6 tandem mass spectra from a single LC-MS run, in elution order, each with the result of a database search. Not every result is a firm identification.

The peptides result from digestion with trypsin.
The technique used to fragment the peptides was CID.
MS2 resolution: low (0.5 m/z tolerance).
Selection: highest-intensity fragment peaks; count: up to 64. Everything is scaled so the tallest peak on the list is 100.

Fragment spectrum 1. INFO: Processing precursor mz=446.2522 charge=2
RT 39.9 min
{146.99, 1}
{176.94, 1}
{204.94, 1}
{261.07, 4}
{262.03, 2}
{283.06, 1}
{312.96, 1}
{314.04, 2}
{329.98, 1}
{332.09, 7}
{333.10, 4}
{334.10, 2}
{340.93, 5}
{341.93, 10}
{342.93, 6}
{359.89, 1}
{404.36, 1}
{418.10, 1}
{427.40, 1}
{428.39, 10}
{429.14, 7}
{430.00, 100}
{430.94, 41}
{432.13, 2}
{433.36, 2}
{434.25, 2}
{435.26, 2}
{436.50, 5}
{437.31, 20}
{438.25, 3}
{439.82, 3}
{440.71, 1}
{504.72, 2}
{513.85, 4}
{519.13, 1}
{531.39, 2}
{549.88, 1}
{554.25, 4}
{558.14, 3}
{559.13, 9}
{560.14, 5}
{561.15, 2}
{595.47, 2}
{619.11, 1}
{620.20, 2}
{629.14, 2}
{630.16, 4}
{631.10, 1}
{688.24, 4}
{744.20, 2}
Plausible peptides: {"M[+15.9949]IAEVKGK": "95%"}
Backbone bonds with an ion: 2 of 7 | Measured neutral mass: 890.490 Da
Assignments:
{146.99, 1} <unassigned>
{176.94, 1} <unassigned>
{204.94, 1} <unassigned>
{261.07, 4} <b2>
{262.03, 2} <unassigned>
{283.06, 1} <unassigned>
{312.96, 1} <unassigned>
{314.04, 2} <b3-H2O>
{329.98, 1} <unassigned>
{332.09, 7} <unassigned>
{333.10, 4} <unassigned>
{334.10, 2} <unassigned>
{340.93, 5} <unassigned>
{341.93, 10} <unassigned>
{342.93, 6} <unassigned>
{359.89, 1} <unassigned>
{404.36, 1} <unassigned>
{418.10, 1} <unassigned>
{427.40, 1} <unassigned>
{428.39, 10} <unassigned>
{429.14, 7} <unassigned>
{430.00, 100} <unassigned>
{430.94, 41} <unassigned>
{432.13, 2} <unassigned>
{433.36, 2} <unassigned>
{434.25, 2} <unassigned>
{435.26, 2} <unassigned>
{436.50, 5} <unassigned>
{437.31, 20} <prec-H2O²⁺>
{438.25, 3} <unassigned>
{439.82, 3} <unassigned>
{440.71, 1} <unassigned>
{504.72, 2} <unassigned>
{513.85, 4} <unassigned>
{519.13, 1} <unassigned>
{531.39, 2} <unassigned>
{549.88, 1} <unassigned>
{554.25, 4} <unassigned>
{558.14, 3} <unassigned>
{559.13, 9} <unassigned>
{560.14, 5} <unassigned>
{561.15, 2} <unassigned>
{595.47, 2} <unassigned>
{619.11, 1} <unassigned>
{620.20, 2} <unassigned>
{629.14, 2} <unassigned>
{630.16, 4} <unassigned>
{631.10, 1} <unassigned>
{688.24, 4} <b6>
{744.20, 2} <unassigned>

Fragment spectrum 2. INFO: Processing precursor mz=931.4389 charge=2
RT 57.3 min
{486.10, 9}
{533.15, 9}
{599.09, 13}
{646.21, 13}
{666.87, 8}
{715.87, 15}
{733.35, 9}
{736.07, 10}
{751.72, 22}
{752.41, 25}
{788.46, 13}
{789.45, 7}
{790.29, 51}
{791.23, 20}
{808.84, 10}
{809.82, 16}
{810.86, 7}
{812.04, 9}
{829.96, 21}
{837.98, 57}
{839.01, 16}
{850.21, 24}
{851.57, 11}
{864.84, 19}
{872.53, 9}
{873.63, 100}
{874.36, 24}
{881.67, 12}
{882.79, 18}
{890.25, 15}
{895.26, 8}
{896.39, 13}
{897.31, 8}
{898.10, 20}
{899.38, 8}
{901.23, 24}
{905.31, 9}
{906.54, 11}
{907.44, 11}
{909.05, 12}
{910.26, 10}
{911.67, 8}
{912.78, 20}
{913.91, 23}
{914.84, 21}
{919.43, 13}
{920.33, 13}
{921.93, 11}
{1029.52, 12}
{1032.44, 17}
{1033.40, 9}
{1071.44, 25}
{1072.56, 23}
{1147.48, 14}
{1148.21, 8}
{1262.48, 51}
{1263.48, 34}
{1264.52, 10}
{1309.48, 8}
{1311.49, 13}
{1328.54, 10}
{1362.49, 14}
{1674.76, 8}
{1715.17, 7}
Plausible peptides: {"LEQQTDDLEGSLEQEK": "99%"}
Backbone bonds with an ion: 8 of 15 | Measured neutral mass: 1860.863 Da
Assignments:
{486.10, 9} <unassigned>
{533.15, 9} <y4>
{599.09, 13} <unassigned>
{646.21, 13} <y5>
{666.87, 8} <unassigned>
{715.87, 15} <unassigned>
{733.35, 9} <y6>
{736.07, 10} <unassigned>
{751.72, 22} <unassigned>
{752.41, 25} <unassigned>
{788.46, 13} <unassigned>
{789.45, 7} <unassigned>
{790.29, 51} <y7>
{791.23, 20} <y7 M+1>
{808.84, 10} <unassigned>
{809.82, 16} <unassigned>
{810.86, 7} <unassigned>
{812.04, 9} <unassigned>
{829.96, 21} <unassigned>
{837.98, 57} <unassigned>
{839.01, 16} <unassigned>
{850.21, 24} <unassigned>
{851.57, 11} <unassigned>
{864.84, 19} <unassigned>
{872.53, 9} <unassigned>
{873.63, 100} <unassigned>
{874.36, 24} <unassigned>
{881.67, 12} <unassigned>
{882.79, 18} <unassigned>
{890.25, 15} <unassigned>
{895.26, 8} <unassigned>
{896.39, 13} <unassigned>
{897.31, 8} <unassigned>
{898.10, 20} <unassigned>
{899.38, 8} <unassigned>
{901.23, 24} <unassigned>
{905.31, 9} <unassigned>
{906.54, 11} <unassigned>
{907.44, 11} <unassigned>
{909.05, 12} <unassigned>
{910.26, 10} <unassigned>
{911.67, 8} <unassigned>
{912.78, 20} <unassigned>
{913.91, 23} <unassigned>
{914.84, 21} <unassigned>
{919.43, 13} <y8>
{920.33, 13} <unassigned>
{921.93, 11} <unassigned>
{1029.52, 12} <unassigned>
{1032.44, 17} <y9>
{1033.40, 9} <y9 M+1>
{1071.44, 25} <unassigned>
{1072.56, 23} <unassigned>
{1147.48, 14} <y10>
{1148.21, 8} <unassigned>
{1262.48, 51} <y11>
{1263.48, 34} <y11 M+1>
{1264.52, 10} <unassigned>
{1309.48, 8} <unassigned>
{1311.49, 13} <b12-H2O>
{1328.54, 10} <unassigned>
{1362.49, 14} <unassigned>
{1674.76, 8} <unassigned>
{1715.17, 7} <unassigned>

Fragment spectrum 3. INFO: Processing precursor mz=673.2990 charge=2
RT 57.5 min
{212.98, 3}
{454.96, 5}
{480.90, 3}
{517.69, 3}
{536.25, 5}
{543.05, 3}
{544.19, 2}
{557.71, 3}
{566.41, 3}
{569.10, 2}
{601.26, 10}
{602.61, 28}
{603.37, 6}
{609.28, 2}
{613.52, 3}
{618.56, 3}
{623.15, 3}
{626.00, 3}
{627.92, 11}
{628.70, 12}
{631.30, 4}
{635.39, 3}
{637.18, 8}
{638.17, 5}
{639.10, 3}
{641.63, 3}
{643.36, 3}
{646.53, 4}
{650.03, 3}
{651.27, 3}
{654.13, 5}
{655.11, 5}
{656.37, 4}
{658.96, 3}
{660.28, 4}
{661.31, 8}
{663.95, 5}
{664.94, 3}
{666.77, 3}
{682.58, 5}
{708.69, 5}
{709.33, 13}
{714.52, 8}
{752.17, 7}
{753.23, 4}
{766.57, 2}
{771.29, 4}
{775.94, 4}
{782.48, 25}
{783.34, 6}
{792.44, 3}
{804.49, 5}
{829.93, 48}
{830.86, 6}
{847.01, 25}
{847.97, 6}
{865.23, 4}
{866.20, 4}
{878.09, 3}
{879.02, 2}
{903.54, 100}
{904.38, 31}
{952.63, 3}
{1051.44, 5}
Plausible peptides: {"FFGEIDPSM[+15.9949]MR": "50%", "FFGEIDPSMM[+15.9949]R": "35%"}
Too few site-determining ions to place the modification firmly.
Measured neutral mass: 1344.583 Da
Assignments for the first candidate:
{212.98, 3} <unassigned>
{454.96, 5} <unassigned>
{480.90, 3} <unassigned>
{517.69, 3} <unassigned>
{536.25, 5} <unassigned>
{543.05, 3} <unassigned>
{544.19, 2} <unassigned>
{557.71, 3} <unassigned>
{566.41, 3} <unassigned>
{569.10, 2} <unassigned>
{601.26, 10} <unassigned>
{602.61, 28} <unassigned>
{603.37, 6} <unassigned>
{609.28, 2} <unassigned>
{613.52, 3} <unassigned>
{618.56, 3} <unassigned>
{623.15, 3} <unassigned>
{626.00, 3} <unassigned>
{627.92, 11} <unassigned>
{628.70, 12} <unassigned>
{631.30, 4} <unassigned>
{635.39, 3} <unassigned>
{637.18, 8} <y5>
{638.17, 5} <unassigned>
{639.10, 3} <unassigned>
{641.63, 3} <unassigned>
{643.36, 3} <unassigned>
{646.53, 4} <unassigned>
{650.03, 3} <unassigned>
{651.27, 3} <unassigned>
{654.13, 5} <unassigned>
{655.11, 5} <unassigned>
{656.37, 4} <unassigned>
{658.96, 3} <unassigned>
{660.28, 4} <unassigned>
{661.31, 8} <unassigned>
{663.95, 5} <unassigned>
{664.94, 3} <unassigned>
{666.77, 3} <unassigned>
{682.58, 5} <unassigned>
{708.69, 5} <unassigned>
{709.33, 13} <b6>
{714.52, 8} <unassigned>
{752.17, 7} <y6>
{753.23, 4} <y6 M+1>
{766.57, 2} <unassigned>
{771.29, 4} <unassigned>
{775.94, 4} <unassigned>
{782.48, 25} <unassigned>
{783.34, 6} <unassigned>
{792.44, 3} <unassigned>
{804.49, 5} <unassigned>
{829.93, 48} <unassigned>
{830.86, 6} <unassigned>
{847.01, 25} <unassigned>
{847.97, 6} <unassigned>
{865.23, 4} <unassigned>
{866.20, 4} <unassigned>
{878.09, 3} <unassigned>
{879.02, 2} <unassigned>
{903.54, 100} <unassigned>
{904.38, 31} <unassigned>
{952.63, 3} <unassigned>
{1051.44, 5} <y9>

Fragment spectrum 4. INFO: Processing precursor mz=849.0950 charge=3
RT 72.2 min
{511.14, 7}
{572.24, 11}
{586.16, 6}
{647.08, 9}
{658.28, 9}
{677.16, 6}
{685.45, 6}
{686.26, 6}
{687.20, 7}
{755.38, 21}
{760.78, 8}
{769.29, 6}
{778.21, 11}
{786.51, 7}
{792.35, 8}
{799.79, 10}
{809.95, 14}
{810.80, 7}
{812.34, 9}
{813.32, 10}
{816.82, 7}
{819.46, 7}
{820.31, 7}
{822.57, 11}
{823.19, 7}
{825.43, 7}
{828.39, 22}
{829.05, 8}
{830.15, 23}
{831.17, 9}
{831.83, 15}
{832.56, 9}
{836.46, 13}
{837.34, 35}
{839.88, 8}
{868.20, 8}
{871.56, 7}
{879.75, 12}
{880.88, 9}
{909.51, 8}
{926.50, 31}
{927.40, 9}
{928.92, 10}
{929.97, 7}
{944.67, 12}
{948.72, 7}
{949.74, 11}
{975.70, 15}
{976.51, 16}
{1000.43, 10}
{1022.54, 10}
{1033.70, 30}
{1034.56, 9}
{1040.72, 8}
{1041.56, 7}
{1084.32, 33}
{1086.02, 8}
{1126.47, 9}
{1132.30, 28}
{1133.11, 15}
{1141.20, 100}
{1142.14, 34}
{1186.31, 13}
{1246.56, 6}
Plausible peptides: {"IFVAAGVTDTGLTSSSEVYSIADNK": "90%"}
Backbone bonds with an ion: 6 of 24 | Measured neutral mass: 2544.263 Da
Assignments:
{511.14, 7} <unassigned>
{572.24, 11} <unassigned>
{586.16, 6} <unassigned>
{647.08, 9} <unassigned>
{658.28, 9} <b7 or b14-H2O²⁺>
{677.16, 6} <unassigned>
{685.45, 6} <unassigned>
{686.26, 6} <unassigned>
{687.20, 7} <unassigned>
{755.38, 21} <unassigned>
{760.78, 8} <unassigned>
{769.29, 6} <unassigned>
{778.21, 11} <unassigned>
{786.51, 7} <unassigned>
{792.35, 8} <y7-H2O>
{799.79, 10} <unassigned>
{809.95, 14} <b17-H2O²⁺>
{810.80, 7} <unassigned>
{812.34, 9} <unassigned>
{813.32, 10} <unassigned>
{816.82, 7} <unassigned>
{819.46, 7} <unassigned>
{820.31, 7} <unassigned>
{822.57, 11} <unassigned>
{823.19, 7} <unassigned>
{825.43, 7} <unassigned>
{828.39, 22} <unassigned>
{829.05, 8} <unassigned>
{830.15, 23} <unassigned>
{831.17, 9} <unassigned>
{831.83, 15} <unassigned>
{832.56, 9} <unassigned>
{836.46, 13} <y16²⁺>
{837.34, 35} <unassigned>
{839.88, 8} <unassigned>
{868.20, 8} <unassigned>
{871.56, 7} <unassigned>
{879.75, 12} <unassigned>
{880.88, 9} <unassigned>
{909.51, 8} <y8>
{926.50, 31} <unassigned>
{927.40, 9} <unassigned>
{928.92, 10} <unassigned>
{929.97, 7} <unassigned>
{944.67, 12} <y18²⁺>
{948.72, 7} <unassigned>
{949.74, 11} <unassigned>
{975.70, 15} <b10>
{976.51, 16} <unassigned>
{1000.43, 10} <unassigned>
{1022.54, 10} <y20²⁺>
{1033.70, 30} <unassigned>
{1034.56, 9} <unassigned>
{1040.72, 8} <unassigned>
{1041.56, 7} <unassigned>
{1084.32, 33} <unassigned>
{1086.02, 8} <unassigned>
{1126.47, 9} <unassigned>
{1132.30, 28} <unassigned>
{1133.11, 15} <unassigned>
{1141.20, 100} <unassigned>
{1142.14, 34} <unassigned>
{1186.31, 13} <unassigned>
{1246.56, 6} <b13>

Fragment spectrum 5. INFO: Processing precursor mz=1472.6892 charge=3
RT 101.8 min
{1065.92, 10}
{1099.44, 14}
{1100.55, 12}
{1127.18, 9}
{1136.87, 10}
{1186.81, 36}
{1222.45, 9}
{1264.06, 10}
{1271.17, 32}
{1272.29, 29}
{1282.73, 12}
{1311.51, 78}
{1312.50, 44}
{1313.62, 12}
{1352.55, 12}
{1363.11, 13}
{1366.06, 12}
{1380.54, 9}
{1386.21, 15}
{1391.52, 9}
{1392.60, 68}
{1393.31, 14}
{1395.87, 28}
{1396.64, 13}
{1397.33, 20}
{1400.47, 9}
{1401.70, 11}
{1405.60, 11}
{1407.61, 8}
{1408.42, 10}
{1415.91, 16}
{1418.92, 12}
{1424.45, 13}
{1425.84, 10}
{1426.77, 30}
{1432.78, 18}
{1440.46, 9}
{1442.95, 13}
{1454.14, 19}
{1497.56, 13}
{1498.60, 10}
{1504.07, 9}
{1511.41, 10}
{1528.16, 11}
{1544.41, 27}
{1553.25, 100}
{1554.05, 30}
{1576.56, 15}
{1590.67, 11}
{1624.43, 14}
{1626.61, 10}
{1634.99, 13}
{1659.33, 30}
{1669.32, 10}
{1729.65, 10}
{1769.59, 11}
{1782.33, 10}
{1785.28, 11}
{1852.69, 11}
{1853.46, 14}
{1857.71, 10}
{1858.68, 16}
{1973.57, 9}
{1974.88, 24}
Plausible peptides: {"LKPESMYETWEDDLDGIHIVAFAEEADPDGYEFLETLK": "90%"}
Backbone bonds with an ion: 13 of 37 | Measured neutral mass: 4415.046 Da
Assignments:
{1065.92, 10} <unassigned>
{1099.44, 14} <y9>
{1100.55, 12} <y9 M+1>
{1127.18, 9} <unassigned>
{1136.87, 10} <b19²⁺>
{1186.81, 36} <b20²⁺>
{1222.45, 9} <unassigned>
{1264.06, 10} <unassigned>
{1271.17, 32} <unassigned>
{1272.29, 29} <unassigned>
{1282.73, 12} <y23²⁺>
{1311.51, 78} <y11>
{1312.50, 44} <y11 M+1>
{1313.62, 12} <unassigned>
{1352.55, 12} <unassigned>
{1363.11, 13} <unassigned>
{1366.06, 12} <unassigned>
{1380.54, 9} <unassigned>
{1386.21, 15} <unassigned>
{1391.52, 9} <unassigned>
{1392.60, 68} <y36³⁺>
{1393.31, 14} <unassigned>
{1395.87, 28} <b24²⁺>
{1396.64, 13} <unassigned>
{1397.33, 20} <unassigned>
{1400.47, 9} <unassigned>
{1401.70, 11} <unassigned>
{1405.60, 11} <unassigned>
{1407.61, 8} <unassigned>
{1408.42, 10} <unassigned>
{1415.91, 16} <unassigned>
{1418.92, 12} <unassigned>
{1424.45, 13} <unassigned>
{1425.84, 10} <unassigned>
{1426.77, 30} <y12>
{1432.78, 18} <unassigned>
{1440.46, 9} <unassigned>
{1442.95, 13} <unassigned>
{1454.14, 19} <y26²⁺>
{1497.56, 13} <y13>
{1498.60, 10} <y13 M+1>
{1504.07, 9} <unassigned>
{1511.41, 10} <unassigned>
{1528.16, 11} <unassigned>
{1544.41, 27} <unassigned>
{1553.25, 100} <b27²⁺>
{1554.05, 30} <unassigned>
{1576.56, 15} <unassigned>
{1590.67, 11} <unassigned>
{1624.43, 14} <b13>
{1626.61, 10} <y14>
{1634.99, 13} <unassigned>
{1659.33, 30} <b29²⁺>
{1669.32, 10} <y29²⁺>
{1729.65, 10} <unassigned>
{1769.59, 11} <unassigned>
{1782.33, 10} <unassigned>
{1785.28, 11} <unassigned>
{1852.69, 11} <b15>
{1853.46, 14} <unassigned>
{1857.71, 10} <unassigned>
{1858.68, 16} <unassigned>
{1973.57, 9} <unassigned>
{1974.88, 24} <y34²⁺>

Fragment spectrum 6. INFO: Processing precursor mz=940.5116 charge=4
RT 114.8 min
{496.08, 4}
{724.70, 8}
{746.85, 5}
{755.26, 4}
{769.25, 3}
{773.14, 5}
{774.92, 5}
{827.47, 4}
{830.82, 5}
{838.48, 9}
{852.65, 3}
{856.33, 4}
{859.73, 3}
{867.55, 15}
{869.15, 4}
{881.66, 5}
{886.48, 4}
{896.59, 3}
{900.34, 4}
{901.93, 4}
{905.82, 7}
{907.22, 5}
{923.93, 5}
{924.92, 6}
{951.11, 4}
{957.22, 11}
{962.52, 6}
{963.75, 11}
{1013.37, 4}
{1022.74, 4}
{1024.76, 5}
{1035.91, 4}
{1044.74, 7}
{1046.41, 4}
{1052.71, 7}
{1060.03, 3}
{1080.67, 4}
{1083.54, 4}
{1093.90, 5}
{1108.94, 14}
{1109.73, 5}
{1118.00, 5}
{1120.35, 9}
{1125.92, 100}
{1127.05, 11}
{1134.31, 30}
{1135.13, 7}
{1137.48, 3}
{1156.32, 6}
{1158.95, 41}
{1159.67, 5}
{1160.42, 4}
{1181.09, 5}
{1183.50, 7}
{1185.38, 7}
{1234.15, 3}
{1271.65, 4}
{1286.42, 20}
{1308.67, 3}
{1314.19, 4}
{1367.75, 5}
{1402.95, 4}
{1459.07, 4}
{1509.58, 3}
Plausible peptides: {"VWVPMKPYYTQVYQEIWVGVGLMSLIVYKIR": "90%"}
Backbone bonds with an ion: 9 of 30 | Measured neutral mass: 3758.017 Da
Assignments:
{496.08, 4} <unassigned>
{724.70, 8} <unassigned>
{746.85, 5} <unassigned>
{755.26, 4} <unassigned>
{769.25, 3} <unassigned>
{773.14, 5} <unassigned>
{774.92, 5} <unassigned>
{827.47, 4} <unassigned>
{830.82, 5} <unassigned>
{838.48, 9} <b7>
{852.65, 3} <unassigned>
{856.33, 4} <unassigned>
{859.73, 3} <unassigned>
{867.55, 15} <y15²⁺>
{869.15, 4} <unassigned>
{881.66, 5} <unassigned>
{886.48, 4} <unassigned>
{896.59, 3} <unassigned>
{900.34, 4} <unassigned>
{901.93, 4} <unassigned>
{905.82, 7} <unassigned>
{907.22, 5} <unassigned>
{923.93, 5} <unassigned>
{924.92, 6} <unassigned>
{951.11, 4} <unassigned>
{957.22, 11} <b15²⁺>
{962.52, 6} <unassigned>
{963.75, 11} <unassigned>
{1013.37, 4} <unassigned>
{1022.74, 4} <unassigned>
{1024.76, 5} <unassigned>
{1035.91, 4} <unassigned>
{1044.74, 7} <unassigned>
{1046.41, 4} <unassigned>
{1052.71, 7} <y18²⁺>
{1060.03, 3} <unassigned>
{1080.67, 4} <unassigned>
{1083.54, 4} <unassigned>
{1093.90, 5} <unassigned>
{1108.94, 14} <unassigned>
{1109.73, 5} <unassigned>
{1118.00, 5} <unassigned>
{1120.35, 9} <unassigned>
{1125.92, 100} <y28³⁺>
{1127.05, 11} <unassigned>
{1134.31, 30} <y19²⁺>
{1135.13, 7} <unassigned>
{1137.48, 3} <unassigned>
{1156.32, 6} <b18²⁺>
{1158.95, 41} <y29³⁺>
{1159.67, 5} <unassigned>
{1160.42, 4} <unassigned>
{1181.09, 5} <unassigned>
{1183.50, 7} <unassigned>
{1185.38, 7} <unassigned>
{1234.15, 3} <b20²⁺>
{1271.65, 4} <unassigned>
{1286.42, 20} <unassigned>
{1308.67, 3} <unassigned>
{1314.19, 4} <unassigned>
{1367.75, 5} <unassigned>
{1402.95, 4} <unassigned>
{1459.07, 4} <unassigned>
{1509.58, 3} <unassigned>